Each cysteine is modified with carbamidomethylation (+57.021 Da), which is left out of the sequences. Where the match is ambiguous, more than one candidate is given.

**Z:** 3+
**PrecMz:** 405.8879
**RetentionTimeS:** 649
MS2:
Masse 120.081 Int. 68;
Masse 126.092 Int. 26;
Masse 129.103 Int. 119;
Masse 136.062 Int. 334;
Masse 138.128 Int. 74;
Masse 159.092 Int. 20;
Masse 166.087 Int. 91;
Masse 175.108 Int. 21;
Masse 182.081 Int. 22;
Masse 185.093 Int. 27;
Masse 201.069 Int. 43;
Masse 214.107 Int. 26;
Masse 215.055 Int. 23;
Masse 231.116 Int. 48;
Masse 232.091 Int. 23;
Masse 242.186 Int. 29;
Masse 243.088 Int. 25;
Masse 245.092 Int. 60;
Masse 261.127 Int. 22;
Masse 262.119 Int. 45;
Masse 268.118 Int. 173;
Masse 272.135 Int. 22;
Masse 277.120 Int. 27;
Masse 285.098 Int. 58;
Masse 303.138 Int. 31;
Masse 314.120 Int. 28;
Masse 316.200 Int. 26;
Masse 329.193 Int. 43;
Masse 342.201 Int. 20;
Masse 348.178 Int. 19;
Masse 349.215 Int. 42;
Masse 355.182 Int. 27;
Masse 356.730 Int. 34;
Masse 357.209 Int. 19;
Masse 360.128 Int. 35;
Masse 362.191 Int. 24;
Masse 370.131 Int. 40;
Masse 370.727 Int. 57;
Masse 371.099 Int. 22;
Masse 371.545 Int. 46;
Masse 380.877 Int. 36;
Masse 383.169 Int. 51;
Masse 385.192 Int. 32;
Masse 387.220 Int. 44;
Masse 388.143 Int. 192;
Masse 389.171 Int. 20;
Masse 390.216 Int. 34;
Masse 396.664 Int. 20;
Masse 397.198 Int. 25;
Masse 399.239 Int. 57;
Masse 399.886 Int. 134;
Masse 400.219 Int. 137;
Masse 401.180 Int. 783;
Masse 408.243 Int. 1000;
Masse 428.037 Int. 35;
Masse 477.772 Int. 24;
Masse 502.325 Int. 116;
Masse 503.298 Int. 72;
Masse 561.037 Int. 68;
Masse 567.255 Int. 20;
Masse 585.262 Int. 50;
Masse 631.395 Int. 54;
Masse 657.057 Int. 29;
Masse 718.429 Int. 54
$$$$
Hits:
- ERDPSKIKWG [99%]
Modified residues: none | Monoisotopic mass: 1214.6408 Da | Precursor mass error: +0.9 ppm | Explained intensity: 53% | Source protein: Glyceraldehyde-3-phosphate dehydrogenase (GAPDH, P04406) | Location: 79-88 | Residues whose order the peaks leave open: E1-D3, W9-G10
Peak annotations: 159.092 -> immonium W; 185.093 -> int. PS; 242.186 -> int. KI; 262.119 -> y2; 272.135 -> int. RD; 316.200 -> y5^2; 348.178 -> b6-H2O^2; 383.169 -> b3-H2O; 390.216 -> y3; 399.239 -> y7-H2O^2; 399.886 -> precursor-H2O^3; 400.219 -> precursor-H2O^3 M+1; 401.180 -> b3; 408.243 -> y7^2; 477.772 -> b8^2; 503.298 -> y4; 567.255 -> b5-H2O; 585.262 -> b5; 631.395 -> y5; 718.429 -> y6

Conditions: In terms of species, the sample is from Homo sapiens. A protease was not used on the sample before the peptides were measured. Fragmentation type: HCD.